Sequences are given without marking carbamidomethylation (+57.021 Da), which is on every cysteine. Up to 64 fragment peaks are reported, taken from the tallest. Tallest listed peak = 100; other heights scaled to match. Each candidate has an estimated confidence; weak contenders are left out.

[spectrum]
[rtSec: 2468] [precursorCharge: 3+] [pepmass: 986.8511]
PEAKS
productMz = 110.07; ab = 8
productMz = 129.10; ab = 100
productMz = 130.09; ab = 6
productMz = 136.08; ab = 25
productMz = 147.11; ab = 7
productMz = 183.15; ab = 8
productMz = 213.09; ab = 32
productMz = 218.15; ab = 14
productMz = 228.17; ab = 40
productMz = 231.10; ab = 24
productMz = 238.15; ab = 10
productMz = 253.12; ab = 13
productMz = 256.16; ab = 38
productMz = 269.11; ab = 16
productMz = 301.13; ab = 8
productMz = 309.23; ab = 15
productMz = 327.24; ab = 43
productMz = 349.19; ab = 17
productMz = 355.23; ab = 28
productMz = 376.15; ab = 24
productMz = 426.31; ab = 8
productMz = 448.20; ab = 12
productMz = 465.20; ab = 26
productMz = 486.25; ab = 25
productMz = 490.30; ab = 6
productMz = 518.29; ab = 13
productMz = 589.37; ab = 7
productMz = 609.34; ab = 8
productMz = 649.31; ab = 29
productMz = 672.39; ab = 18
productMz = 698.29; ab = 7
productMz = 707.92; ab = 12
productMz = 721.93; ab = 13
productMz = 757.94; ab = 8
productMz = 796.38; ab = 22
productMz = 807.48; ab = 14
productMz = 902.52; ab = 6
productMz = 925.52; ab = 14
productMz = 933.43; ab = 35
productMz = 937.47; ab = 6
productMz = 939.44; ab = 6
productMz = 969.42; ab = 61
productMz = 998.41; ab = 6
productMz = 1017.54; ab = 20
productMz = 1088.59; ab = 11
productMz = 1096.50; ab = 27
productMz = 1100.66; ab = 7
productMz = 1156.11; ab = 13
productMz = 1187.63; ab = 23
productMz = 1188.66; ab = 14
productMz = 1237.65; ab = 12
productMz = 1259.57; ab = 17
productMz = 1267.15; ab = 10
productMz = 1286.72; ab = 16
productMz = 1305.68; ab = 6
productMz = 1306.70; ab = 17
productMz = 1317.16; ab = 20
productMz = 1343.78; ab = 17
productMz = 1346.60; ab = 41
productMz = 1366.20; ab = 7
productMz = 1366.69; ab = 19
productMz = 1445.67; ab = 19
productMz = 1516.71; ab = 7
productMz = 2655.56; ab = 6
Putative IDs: {"VKVVYVARNAKDVAVSYYHFYHMAK": 0.99}
Modified residues: none; Error: -2.0 ppm; Explained intensity: 55%; Cleavages seen: 18 of 24; Measured neutral mass: 2957.531 Da; Residues the ladder does not order: V1-K2, V6-A10, K11-D12
Identified fragments: 110.07 -> imm H; 129.10 -> y1-18; 130.09 -> y1-17; 136.08 -> imm Y; 147.11 -> y1; 218.15 -> y2; 228.17 -> b2; 269.11 -> internal HM; 301.13 -> internal YH; 309.23 -> b3-18; 327.24 -> b3; 349.19 -> y3; 426.31 -> b4; 448.20 -> internal YHF; 486.25 -> y4; 490.30 -> internal KVVY; 589.37 -> b5; 649.31 -> y5; 672.39 -> b12^2; 721.93 -> b13^2; 796.38 -> y6; 933.43 -> y7; 1096.50 -> y8; 1100.66 -> b10; 1259.57 -> y9; 1305.68 -> b22^2; 1343.78 -> b12; 1346.60 -> y10; 1366.20 -> y23^2; 1366.69 -> y23^2 13C; 1445.67 -> y11; 1516.71 -> y12

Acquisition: The sample was obtained from Homo sapiens. The digestion used trypsin. Ions fragmented via HCD.